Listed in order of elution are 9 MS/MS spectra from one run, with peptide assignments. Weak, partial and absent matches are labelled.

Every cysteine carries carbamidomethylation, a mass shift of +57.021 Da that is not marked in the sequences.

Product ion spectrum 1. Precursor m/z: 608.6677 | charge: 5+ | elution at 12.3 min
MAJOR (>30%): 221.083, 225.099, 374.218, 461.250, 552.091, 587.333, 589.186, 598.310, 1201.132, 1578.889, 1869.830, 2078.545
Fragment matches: y3 374.22 | y4 461.25 | y5 598.31
Proposed sequence: RSGHSESSDSEVHSGGSHTHSGHTHSQAR selected as M+1, probability 0.60

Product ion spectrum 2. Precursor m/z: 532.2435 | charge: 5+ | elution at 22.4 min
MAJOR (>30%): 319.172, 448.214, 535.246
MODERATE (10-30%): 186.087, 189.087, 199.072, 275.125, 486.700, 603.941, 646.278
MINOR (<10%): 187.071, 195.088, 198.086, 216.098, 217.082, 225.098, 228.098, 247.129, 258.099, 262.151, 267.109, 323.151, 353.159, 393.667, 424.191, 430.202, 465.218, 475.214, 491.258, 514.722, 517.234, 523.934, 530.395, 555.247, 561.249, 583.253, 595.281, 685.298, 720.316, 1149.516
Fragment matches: y2 262.15 | y3 319.17 | y4 448.21 | y5 535.25 | b2 275.13 | b7^2+ 393.67 | b9^2+ 486.70 | y4-H2O 430.20 | y4-NH3^2+ 216.10 | y5-H2O 517.23 | y6-NH3 646.28 | y6-H2O^2+ 323.15 | a2 247.13 | GQ internal 186.09 | AD internal 187.07 | SE-CO internal 189.09 | SE-H2O internal 199.07 | SE internal 217.08 | SH internal 225.10 | HE internal 267.11 | HSQ internal 353.16 | HSQA internal 424.19
Proposed sequence: HHEASSHADISRHSQAGQGQSEGSR selected as M+1, probability 0.65; or HHEASSHADISRHSQ[+0.9840]AGQGQSEGSR, probability 0.15; or HHEASSHADISRHSQAGQ[+0.9840]GQSEGSR, probability 0.10
Deamidation and a 13C precursor both add about 1 Da.
Source protein: Filaggrin (FLG, P20930)
Organism: Homo sapiens

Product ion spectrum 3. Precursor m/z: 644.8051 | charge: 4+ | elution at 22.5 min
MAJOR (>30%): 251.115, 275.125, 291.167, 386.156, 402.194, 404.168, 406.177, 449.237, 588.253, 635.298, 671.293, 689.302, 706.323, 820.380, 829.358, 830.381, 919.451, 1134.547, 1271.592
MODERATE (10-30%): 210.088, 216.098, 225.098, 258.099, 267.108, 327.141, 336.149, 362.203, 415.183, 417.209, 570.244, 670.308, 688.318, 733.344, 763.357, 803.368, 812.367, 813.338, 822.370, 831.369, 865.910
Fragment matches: y3 291.17 | y4 362.20 | y5 449.24 | y7 635.30 | y8 763.36 | y9 820.38 | y10 919.45 | y17^2+ 830.38 | y18^2+ 865.91 | b2 275.13 | b3 404.17 | b4^2+ 251.12 | b5 588.25 | b6 689.30 | y14-NH3^2+ 706.32 | b3-H2O 386.16 | b5-H2O 570.24 | b6-H2O 671.29 | b6-H2O^2+ 336.15 | AGS internal 216.10 | HS internal 225.10 | HE internal 267.11 | EPST internal 415.18
Proposed sequence: HHEPSTRAGSSRHSQ[+0.9840]VGQGESAGSK selected as M+1, probability 0.80; or HHEPSTRAGSSRHSQVGQGESAGSK selected as M+2, probability 0.05
Deamidation and a 13C precursor both add about 1 Da.
Source protein: Filaggrin (FLG, P20930)
Organism: Homo sapiens

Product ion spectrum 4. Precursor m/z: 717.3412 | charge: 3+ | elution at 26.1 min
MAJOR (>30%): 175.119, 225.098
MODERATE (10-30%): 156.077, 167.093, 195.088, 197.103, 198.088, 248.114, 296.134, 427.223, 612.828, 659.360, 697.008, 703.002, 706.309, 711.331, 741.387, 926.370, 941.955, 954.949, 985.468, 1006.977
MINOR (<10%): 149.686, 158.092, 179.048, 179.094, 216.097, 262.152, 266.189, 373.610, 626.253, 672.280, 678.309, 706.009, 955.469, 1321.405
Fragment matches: y1 175.12 | y6 659.36 | y8^2+ 427.22 | y19^2+ 1006.98 | b2 225.10 | b3 296.13 | b6 626.25 | y1-NH3 158.09 | y18-NH3^2+ 954.95 | a2 197.10 | parent-H2O^3+ 711.33 | GH-CO internal 167.09 | GH internal 195.09 | SQ-H2O internal 198.09 | SQ internal 216.10
Proposed sequence: HSASQDGQ[+0.9840]DTIRGHPGSSRR, probability 0.65; or HSASQDGQDTIRGHPGSSRR selected as M+1, probability 0.10
Deamidation and a 13C precursor both add about 1 Da.

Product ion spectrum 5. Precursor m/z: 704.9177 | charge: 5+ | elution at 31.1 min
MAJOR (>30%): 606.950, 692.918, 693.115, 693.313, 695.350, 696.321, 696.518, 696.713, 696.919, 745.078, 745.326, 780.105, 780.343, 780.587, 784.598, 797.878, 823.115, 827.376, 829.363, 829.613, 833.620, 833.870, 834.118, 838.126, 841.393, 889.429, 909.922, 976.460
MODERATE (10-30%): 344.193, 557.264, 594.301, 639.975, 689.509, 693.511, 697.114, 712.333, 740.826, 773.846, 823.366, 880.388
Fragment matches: y5 594.30 | y6 695.35 | y8 889.43 | y9 976.46 | y10^2+ 557.26 | y15^2+ 797.88 | y16^2+ 841.39 | y17^2+ 909.92 | y17^3+ 606.95 | y18^3+ 639.98 | y25^3+ 880.39 | b14^2+ 693.31
Proposed sequence: TAGRRGSGHSESSDSEVHSGVSHTHSGHTYGQAR selected as M+2, probability 0.90
Modifications: none
Monoisotopic mass: 3517.5816 Da
Source protein: Filaggrin-2 (FLG2, Q5D862)
Organism: Homo sapiens

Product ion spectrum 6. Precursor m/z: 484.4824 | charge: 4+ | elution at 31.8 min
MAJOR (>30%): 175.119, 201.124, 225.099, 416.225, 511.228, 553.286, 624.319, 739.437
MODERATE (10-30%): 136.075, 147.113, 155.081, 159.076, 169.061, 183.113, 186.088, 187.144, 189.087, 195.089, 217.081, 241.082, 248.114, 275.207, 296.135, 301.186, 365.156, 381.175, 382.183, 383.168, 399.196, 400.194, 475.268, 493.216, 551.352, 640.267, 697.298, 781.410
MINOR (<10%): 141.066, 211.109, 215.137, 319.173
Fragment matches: y1 175.12 | y3 319.17 | y4 416.23 | y5 553.29 | y6 624.32 | b2 225.10 | b3 296.14 | b4 383.17 | b5 511.23 | b6 640.27 | b7 697.30 | y4-NH3 399.20 | b4-H2O 365.16 | b5-H2O 493.22 | SA-H2O internal 141.07 | PG internal 155.08 | SA internal 159.08 | TI-CO internal 187.14 | DT-CO internal 189.09 | TI internal 215.14 | DT internal 217.08
Proposed sequence: HSASQEGQ[+0.9840]DTIRAHPGSR, probability 0.70; or HSASQEGQDTIRAHPGSR selected as M+1, probability 0.20
Deamidation and a 13C precursor both add about 1 Da.
Source protein: Filaggrin (FLG, P20930)
Organism: Homo sapiens

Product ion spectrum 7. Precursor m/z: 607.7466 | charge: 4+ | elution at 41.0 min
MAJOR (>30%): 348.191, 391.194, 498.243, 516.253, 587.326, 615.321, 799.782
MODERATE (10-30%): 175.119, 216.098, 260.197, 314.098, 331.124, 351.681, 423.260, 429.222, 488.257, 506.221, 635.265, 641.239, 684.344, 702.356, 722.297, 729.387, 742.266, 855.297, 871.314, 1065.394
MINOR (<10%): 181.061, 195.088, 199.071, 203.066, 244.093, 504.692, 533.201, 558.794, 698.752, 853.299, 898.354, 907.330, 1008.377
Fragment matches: y1 175.12 | y3 391.19 | y4 506.22 | y5 635.27 | y6 722.30 | y13^2+ 799.78 | y15^2+ 907.33 | b4 429.22 | b5 516.25 | b6 615.32 | b7 702.36 | b7^2+ 351.68 | y14-NH3^2+ 855.30 | b5-H2O 498.24 | b7-H2O 684.34 | a5 488.26 | a6 587.33 | GH internal 195.09 | DS internal 203.07 | SQ internal 216.10 | QD internal 244.09 | SQD internal 331.12
Proposed sequence: RQGSSVSQDRDS[+79.9663]EGHSEDSER, probability 0.70; or RQGSSVSQDRDSEGHS[+79.9663]EDSER, probability 0.15
The fragments leave the site open.
Source protein: Filaggrin (FLG, P20930)
Organism: Homo sapiens

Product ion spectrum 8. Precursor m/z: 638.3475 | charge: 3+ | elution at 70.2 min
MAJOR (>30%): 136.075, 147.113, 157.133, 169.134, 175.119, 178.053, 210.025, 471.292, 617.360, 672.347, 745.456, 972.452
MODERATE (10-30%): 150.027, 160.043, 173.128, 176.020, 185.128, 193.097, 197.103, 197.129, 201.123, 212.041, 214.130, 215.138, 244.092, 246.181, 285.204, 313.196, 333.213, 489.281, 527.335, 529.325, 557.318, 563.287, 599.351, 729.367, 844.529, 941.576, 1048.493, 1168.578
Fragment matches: y1 147.11 | y2 246.18 | y3 333.21 | y6 617.36 | y7 745.46 | y8 844.53 | y9 941.58 | y9^2+ 471.29 | b2 214.13 | b3 313.20 | b5 557.32 | b6 672.35 | b7 729.37 | b9 972.45 | b11 1168.58 | y6-H2O 599.35 | b2-NH3 197.10 | a3 285.20 | a5 529.33 | VP-CO internal 169.13 | VP internal 197.13 | QD internal 244.09
Proposed sequence: GRVPFN[+0.9840]GQDPVKGQVSVK, probability 0.99
Modifications: deamidation on N6
Monoisotopic mass: 1912.0167 Da
Source protein: Elafin (PI3, P19957)
Organism: Homo sapiens

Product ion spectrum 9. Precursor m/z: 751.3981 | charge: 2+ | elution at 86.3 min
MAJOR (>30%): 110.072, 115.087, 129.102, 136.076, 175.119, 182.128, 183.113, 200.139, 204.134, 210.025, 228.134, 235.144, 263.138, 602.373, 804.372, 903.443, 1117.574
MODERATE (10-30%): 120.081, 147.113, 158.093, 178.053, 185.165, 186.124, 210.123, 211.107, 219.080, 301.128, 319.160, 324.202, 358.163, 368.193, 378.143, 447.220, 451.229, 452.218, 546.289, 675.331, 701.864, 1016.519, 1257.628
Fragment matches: y1 147.11 | y2 204.13 | y3 319.16 | y4 447.22 | y5 546.29 | y6 675.33 | y7 804.37 | y8 903.44 | y9 1016.52 | y10 1117.57 | b2 228.13 | y1-H2O 129.10 | y2-H2O 186.12 | b2-H2O 210.12 | b2-NH3 211.11 | a2 200.14 | VEE internal 358.16
Proposed sequence: QVRTIVEEVQDGK selected as M+1, probability 0.50; or Q[+0.9840]VRTIVEEVQDGK, probability 0.35
Deamidation and a 13C precursor both add about 1 Da.
Source protein: Keratin, type I cytoskeletal 17 (KRT17, Q04695)
Organism: Homo sapiens

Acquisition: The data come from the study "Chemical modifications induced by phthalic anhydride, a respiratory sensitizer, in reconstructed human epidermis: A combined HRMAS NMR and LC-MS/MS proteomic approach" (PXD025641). Source species: Homo sapiens. Sample conditions: material: reconstructed human epidermis; treatment: phthalic anhydride (13C). Enzyme used for proteolysis: trypsin. Which instrument? Q Exactive HF.